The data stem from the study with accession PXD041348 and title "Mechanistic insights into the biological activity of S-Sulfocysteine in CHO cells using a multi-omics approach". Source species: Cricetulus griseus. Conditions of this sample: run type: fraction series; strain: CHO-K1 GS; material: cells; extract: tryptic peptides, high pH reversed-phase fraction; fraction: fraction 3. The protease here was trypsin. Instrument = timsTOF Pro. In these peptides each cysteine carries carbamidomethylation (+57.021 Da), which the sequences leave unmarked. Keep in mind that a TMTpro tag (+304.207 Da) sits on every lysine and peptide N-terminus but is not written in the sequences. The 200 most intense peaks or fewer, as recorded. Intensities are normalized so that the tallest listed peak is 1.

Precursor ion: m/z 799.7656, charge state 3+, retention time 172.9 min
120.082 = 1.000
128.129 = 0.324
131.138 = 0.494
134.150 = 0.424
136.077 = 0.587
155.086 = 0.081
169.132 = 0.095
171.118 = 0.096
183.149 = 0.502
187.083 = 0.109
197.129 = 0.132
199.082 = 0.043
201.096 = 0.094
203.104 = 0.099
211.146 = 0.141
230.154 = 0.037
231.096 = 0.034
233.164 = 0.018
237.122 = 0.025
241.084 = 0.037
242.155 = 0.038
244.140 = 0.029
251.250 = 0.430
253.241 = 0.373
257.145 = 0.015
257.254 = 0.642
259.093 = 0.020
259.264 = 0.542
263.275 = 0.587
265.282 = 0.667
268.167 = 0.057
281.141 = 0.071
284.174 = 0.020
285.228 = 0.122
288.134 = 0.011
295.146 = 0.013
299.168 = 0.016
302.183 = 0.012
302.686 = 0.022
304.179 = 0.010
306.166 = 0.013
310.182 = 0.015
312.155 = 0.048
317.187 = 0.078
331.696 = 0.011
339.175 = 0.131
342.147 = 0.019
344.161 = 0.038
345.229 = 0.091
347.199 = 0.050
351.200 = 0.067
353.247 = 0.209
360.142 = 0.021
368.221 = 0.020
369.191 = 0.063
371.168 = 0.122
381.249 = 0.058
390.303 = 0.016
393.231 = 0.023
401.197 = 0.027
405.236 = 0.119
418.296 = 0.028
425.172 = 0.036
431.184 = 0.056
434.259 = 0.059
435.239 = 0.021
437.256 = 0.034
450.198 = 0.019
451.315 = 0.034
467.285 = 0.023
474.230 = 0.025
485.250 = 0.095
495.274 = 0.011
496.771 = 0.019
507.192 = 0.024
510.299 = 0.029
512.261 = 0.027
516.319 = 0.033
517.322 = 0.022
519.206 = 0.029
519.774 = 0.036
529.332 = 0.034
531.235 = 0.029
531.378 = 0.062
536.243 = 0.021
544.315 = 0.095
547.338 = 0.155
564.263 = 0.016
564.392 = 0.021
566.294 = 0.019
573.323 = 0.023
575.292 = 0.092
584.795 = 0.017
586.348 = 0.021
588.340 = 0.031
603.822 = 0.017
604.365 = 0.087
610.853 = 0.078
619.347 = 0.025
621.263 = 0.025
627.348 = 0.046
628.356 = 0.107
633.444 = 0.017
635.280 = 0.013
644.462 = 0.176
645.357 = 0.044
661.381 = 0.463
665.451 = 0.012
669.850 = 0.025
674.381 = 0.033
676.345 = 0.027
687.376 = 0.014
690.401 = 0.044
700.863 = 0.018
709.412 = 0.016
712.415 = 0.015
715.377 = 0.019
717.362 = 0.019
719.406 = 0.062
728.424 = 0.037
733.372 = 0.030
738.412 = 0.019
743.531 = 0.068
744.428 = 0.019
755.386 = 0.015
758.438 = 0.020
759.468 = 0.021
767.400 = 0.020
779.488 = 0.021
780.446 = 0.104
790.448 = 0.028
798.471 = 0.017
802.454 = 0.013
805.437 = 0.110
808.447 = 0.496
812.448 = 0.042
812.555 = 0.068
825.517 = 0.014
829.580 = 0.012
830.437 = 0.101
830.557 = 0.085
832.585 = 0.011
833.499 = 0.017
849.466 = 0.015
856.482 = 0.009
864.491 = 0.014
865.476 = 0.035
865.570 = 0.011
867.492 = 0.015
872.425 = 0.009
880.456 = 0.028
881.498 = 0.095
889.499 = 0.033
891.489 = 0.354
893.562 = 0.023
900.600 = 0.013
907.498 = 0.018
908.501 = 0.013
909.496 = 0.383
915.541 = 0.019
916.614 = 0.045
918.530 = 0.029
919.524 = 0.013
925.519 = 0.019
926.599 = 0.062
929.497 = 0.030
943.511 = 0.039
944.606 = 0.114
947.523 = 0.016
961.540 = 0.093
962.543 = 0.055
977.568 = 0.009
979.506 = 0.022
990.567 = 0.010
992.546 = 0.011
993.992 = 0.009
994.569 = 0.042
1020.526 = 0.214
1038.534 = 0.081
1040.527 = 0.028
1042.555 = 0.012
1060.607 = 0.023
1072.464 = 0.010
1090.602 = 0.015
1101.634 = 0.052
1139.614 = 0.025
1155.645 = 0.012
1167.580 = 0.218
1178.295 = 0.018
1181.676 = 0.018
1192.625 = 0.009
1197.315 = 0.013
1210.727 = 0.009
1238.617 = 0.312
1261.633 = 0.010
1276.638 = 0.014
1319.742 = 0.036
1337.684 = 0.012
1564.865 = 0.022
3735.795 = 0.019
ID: ELGGFTEEAVVPLGLYTGQL - almost certain
PTMs: only the fixed ones; Chemical formula: C104[13C]7H174N22[15N]2O34; Calculated mass: 2396.2800 Da; Error: -2.1 ppm; Explained intensity: 38%; Backbone bonds with an ion: 12 of 19; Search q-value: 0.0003; Precursor neutral mass: 2396.275 Da; Termini: one end was not made by the enzyme; Order not shown by the fragments: L13-L20
Annotated peaks:
| m/z | ion |
|---|---|
| 120.082 | imm(F) |
| 128.129 | tag reporter |
| 131.138 | tag reporter |
| 134.150 | tag reporter |
| 136.077 | imm(Y) |
| 299.168 | y3-H2O |
| 381.249 | internal-PLGL |
| 401.197 | y4-NH3 |
| 434.259 | b1 |
| 450.198 | internal-YTGQ |
| 529.332 | b2-H2O |
| 547.338 | b2 |
| 564.263 | y5-NH3 |
| 586.348 | b3-H2O |
| 604.365 | b3 |
| 645.357 | internal-PLGLYT |
| 661.381 | b4 |
| 790.448 | b5-H2O |
| 808.447 | b5 |
| 864.491 | y8 |
| 881.498 | a6 |
| 891.489 | b6-H2O |
| 909.496 | b6 |
| 943.511 | y9-H2O |
| 961.540 | y9 |
| 962.543 | y9 13C |
| 1020.526 | b7-H2O |
| 1038.534 | b7 |
| 1060.607 | y10 |
| 1167.580 | b8 |
| 1238.617 | b9 |
| 1337.684 | b10 |